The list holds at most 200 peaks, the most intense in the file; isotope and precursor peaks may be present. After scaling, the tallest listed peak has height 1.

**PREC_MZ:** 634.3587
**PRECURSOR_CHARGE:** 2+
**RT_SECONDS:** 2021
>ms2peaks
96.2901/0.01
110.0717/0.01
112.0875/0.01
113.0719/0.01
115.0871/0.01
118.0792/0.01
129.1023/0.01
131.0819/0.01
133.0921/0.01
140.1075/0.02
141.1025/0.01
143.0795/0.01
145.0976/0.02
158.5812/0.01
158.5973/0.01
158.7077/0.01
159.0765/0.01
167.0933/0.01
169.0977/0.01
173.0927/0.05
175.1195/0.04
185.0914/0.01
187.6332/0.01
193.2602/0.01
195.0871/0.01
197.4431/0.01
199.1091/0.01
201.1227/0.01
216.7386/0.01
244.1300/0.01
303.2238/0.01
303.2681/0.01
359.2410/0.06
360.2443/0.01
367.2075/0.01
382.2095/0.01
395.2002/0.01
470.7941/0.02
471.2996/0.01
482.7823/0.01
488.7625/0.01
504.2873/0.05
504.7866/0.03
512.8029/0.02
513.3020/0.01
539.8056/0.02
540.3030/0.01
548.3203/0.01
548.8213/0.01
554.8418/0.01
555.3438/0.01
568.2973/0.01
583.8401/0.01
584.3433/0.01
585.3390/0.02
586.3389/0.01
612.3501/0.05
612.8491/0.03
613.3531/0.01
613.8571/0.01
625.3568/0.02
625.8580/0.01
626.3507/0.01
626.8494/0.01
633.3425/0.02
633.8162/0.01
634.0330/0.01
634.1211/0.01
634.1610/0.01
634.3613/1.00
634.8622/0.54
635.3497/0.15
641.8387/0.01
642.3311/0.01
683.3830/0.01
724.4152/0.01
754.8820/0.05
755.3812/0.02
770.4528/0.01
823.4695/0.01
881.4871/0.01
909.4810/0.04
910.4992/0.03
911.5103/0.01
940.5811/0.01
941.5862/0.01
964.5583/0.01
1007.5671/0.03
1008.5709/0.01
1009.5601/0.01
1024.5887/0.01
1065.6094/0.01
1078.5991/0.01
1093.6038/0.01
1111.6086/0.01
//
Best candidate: TAAPSVRPEK[Propionyl]R
Posterior probability: 0.90
Mods: propionylation on K10
Mass error: -1.3 ppm
Backbone bonds with an ion: 6 of 10
Protein match: Ribosome biogenesis protein BOP1 (BOP1, Q14137)
Location: 10-20
Measured neutral mass: 1266.703 Da
Peak identities:
- 112.0875: immonium R-NH3
- 141.1025: int. AP-CO
- 145.0976: a2
- 169.0977: int. AP
- 173.0927: b2
- 175.1195: y1
- 185.0914: int. PS
- 244.1300: b3
- 359.2410: y2
- 360.2443: y2 isotope
- 382.2095: b8-NH3^2
- 504.2873: y8-NH3^2
- 504.7866: y8-NH3^2 isotope
- 512.8029: y8^2
- 513.3020: y8^2 isotope
- 539.8056: y9-NH3^2
- 540.3030: y9-NH3^2 isotope
- 548.3203: y9^2
- 548.8213: y9^2 isotope
- 583.8401: y10^2
- 584.3433: y10^2 isotope
- 585.3390: y4
- 586.3389: y4 isotope
- 625.3568: precursor-H2O^2
- 625.8580: precursor-H2O^2 isotope
- 634.3613: precursor^2
- 634.8622: precursor^2 isotope
- 683.3830: b7
- 724.4152: y5-NH3
- 881.4871: a9
- 909.4810: b9
- 1007.5671: y8-NH3
- 1008.5709: y8-NH3 isotope
- 1024.5887: y8
- 1065.6094: a10
- 1078.5991: y9-NH3
- 1093.6038: b10

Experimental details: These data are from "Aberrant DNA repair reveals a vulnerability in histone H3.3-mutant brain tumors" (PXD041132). This one is from Homo sapiens. Experimental condition: strain: U2OS; material: cells (histone gel bands from total extract). For digestion, trypsin was used. Spectra were acquired by HCD fragmentation; the instrument was Q Exactive HF.